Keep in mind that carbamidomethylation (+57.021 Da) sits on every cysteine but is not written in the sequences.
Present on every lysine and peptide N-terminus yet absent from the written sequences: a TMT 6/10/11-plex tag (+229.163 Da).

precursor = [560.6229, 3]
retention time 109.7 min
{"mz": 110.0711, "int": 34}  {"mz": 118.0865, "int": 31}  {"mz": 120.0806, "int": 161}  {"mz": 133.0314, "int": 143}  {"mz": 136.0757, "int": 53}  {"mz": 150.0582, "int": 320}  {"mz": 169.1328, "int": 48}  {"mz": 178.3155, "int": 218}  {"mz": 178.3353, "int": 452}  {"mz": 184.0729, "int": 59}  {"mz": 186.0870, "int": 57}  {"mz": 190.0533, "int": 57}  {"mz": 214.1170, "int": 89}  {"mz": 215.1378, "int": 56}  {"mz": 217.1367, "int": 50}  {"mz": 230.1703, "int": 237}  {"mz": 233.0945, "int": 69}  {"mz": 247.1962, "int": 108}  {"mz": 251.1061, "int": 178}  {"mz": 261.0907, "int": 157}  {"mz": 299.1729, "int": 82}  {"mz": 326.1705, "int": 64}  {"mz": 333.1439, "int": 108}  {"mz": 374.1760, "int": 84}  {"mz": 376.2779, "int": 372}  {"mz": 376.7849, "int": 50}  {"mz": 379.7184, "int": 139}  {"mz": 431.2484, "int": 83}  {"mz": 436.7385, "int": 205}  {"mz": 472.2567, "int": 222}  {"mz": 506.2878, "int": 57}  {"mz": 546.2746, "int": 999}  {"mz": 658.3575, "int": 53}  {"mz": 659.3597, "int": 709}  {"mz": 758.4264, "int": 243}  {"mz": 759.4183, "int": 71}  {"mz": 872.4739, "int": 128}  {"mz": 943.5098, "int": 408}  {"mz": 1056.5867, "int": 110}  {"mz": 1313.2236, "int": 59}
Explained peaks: y1 +M (150.06), y2 +T (251.11), b2 +SN (431.25), b3 +D (546.27), b4 +I (659.36), b5 +V (758.43), b6 +N (872.47), b7 +A (943.51), b8 +I (1056.59), y2-18 (233.09), int(NA) (186.09), int(LT) (215.14), int(ME) (261.09), int(NAI) (299.17), int(IME) (374.18), intact tag (230.17)
Peptide matches:
  SNDIVNAIMELTM | confident
Explained intensity: 57%
Backbone bonds with an ion: 9 of 12
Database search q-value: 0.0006
Measured neutral mass: 1678.847 Da
Cleavage: one end was not made by the enzyme
Order not shown by the fragments: S1-N2, M9-L11

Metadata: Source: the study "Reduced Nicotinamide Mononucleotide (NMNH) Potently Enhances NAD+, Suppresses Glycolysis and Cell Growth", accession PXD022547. This one is from Homo sapiens. The sample: material: cultured cells. Digestion protease: trypsin. Instrument: Orbitrap Fusion Lumos (fragmentation by HCD).